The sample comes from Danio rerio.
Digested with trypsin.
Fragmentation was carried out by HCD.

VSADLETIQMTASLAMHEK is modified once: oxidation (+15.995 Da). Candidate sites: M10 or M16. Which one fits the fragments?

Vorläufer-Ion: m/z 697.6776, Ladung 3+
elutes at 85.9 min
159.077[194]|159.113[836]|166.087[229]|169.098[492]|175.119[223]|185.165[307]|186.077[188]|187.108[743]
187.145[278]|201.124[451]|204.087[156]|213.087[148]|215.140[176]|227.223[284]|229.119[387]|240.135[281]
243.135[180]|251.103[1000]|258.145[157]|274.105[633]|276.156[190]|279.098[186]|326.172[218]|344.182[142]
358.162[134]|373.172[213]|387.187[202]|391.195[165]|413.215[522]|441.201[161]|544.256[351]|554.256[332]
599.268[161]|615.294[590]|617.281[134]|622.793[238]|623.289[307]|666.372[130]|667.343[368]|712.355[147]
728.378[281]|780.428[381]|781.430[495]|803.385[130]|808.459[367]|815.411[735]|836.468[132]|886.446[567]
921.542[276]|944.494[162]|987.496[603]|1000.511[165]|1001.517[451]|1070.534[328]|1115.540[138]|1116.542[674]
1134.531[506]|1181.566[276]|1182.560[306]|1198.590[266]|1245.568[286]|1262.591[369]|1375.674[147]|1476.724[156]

Assigned site M10: VSADLETIQM[Oxidation]TASLAMHEK. The signal assigned to y7 at 815.411, y8 at 886.446 and y9 at 987.496 is compatible with M10 and not with M16.

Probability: 99%
Marked peaks:
159.113	a2
187.108	b2
815.411	y7
274.105	int SAD
987.496	y9
615.294	b6
886.446	y8
413.215	y3
1134.531	y10
169.098	b2-H2O
201.124	int SL
229.119	int DL
1262.591	y11
544.256	y4
1070.534	y10-CH4SO
623.289	y11-NH3²⁺
1245.568	y11-NH3
240.135	b3-H2O
728.378	y6
187.145	int TI-CO
1198.590	y11-CH4SO
622.793	y11-H2O²⁺
326.172	int LET-H2O
373.172	b4
387.187	int SADL
159.077	int SA
276.156	y2
243.135	int LE
215.140	int TI
258.145	b3
1476.724	b14
1375.674	y12
344.182	int LET
358.162	int DLE
803.385	y14²⁺